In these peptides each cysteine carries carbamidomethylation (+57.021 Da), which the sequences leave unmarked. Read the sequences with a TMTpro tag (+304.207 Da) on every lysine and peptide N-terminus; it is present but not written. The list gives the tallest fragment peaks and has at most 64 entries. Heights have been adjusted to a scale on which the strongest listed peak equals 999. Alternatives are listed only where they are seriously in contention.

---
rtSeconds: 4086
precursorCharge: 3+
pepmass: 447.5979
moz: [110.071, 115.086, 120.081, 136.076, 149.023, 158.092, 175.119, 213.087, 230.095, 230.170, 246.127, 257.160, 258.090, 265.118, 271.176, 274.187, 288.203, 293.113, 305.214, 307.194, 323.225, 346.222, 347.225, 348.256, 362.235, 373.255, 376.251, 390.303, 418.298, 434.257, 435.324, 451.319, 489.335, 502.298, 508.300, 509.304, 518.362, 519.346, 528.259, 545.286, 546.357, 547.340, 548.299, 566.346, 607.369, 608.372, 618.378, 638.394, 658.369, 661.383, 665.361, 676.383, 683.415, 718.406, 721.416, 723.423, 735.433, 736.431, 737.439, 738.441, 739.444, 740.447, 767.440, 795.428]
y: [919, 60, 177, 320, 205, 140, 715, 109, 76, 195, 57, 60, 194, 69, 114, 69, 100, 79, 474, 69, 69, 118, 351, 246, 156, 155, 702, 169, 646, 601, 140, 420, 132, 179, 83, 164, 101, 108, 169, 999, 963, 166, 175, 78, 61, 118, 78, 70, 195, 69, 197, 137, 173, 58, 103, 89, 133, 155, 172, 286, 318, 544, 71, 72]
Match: LQHLPCLR
Reliability: very strong, 99%
Also possible: none close
PTMs: only the fixed ones; Molecular formula: C53[13C]7H102N16[15N]2O14S; Intensity explained: 41%; Bond coverage: 6 of 7; Protein match: Microtubule-associated protein 1S (Map1s, Q8C052); Protein's organism: Mus musculus
What each peak is:
- y4, 545.286
- b2, 546.357
- imm(H), 110.071
- y1, 175.119
- b1, 418.298
- whole tag, 305.214
- y5, 658.369
- b3, 683.415
- a1, 390.303
- y4-17, 528.259
- y1-17, 158.092
- y2-17, 271.176
- a2, 518.362
- y2, 288.203
- y6, 795.428

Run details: The sample was prepared from Mus musculus. The sample: material: chondrocytes; extract: total protein (unenriched); fraction: 01. enzyme=trypsin. The instrument was Orbitrap Fusion Lumos.